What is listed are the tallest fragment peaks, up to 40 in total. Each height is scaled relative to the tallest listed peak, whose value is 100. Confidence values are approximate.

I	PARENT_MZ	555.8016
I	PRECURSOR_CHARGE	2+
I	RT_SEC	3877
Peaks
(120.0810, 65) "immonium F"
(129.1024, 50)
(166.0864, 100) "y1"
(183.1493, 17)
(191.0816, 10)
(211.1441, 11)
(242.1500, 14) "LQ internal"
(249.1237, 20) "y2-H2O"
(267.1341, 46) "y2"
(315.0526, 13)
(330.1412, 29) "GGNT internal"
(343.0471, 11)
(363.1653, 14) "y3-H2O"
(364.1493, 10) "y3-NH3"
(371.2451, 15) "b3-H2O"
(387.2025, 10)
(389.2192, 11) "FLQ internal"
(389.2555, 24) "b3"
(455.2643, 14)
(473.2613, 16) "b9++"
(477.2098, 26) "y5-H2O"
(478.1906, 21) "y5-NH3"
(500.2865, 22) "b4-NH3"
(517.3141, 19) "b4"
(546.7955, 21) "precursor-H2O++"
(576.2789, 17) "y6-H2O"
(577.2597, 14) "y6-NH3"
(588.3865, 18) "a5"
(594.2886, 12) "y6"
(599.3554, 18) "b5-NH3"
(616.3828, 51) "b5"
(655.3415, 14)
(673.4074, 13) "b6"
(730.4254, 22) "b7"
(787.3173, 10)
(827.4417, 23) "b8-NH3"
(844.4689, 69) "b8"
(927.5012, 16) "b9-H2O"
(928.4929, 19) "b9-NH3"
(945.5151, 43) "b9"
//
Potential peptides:
1. KFLQVGGNTF	secure
Modifications: none
Formula: C52H79N13O14
Calculated mass: 1109.5869 Da
Matched intensity: 84%
Backbone bonds with an ion: 7 of 9
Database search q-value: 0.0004
Source protein: Tyrosine-protein kinase HCK (HCK, P08631)

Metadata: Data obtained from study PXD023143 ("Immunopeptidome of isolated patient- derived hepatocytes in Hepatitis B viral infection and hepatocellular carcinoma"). The sample comes from Homo sapiens. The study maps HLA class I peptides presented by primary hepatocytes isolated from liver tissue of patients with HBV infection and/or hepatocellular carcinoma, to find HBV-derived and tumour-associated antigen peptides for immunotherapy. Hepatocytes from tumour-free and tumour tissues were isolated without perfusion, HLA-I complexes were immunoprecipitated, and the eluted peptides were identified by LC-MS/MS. Conditions of this sample: extract: HLA-I bound peptides (immunoprecipitation). Digestion protocol: none (no protease). Spectra from Orbitrap Fusion Lumos, fragmentation method HCD.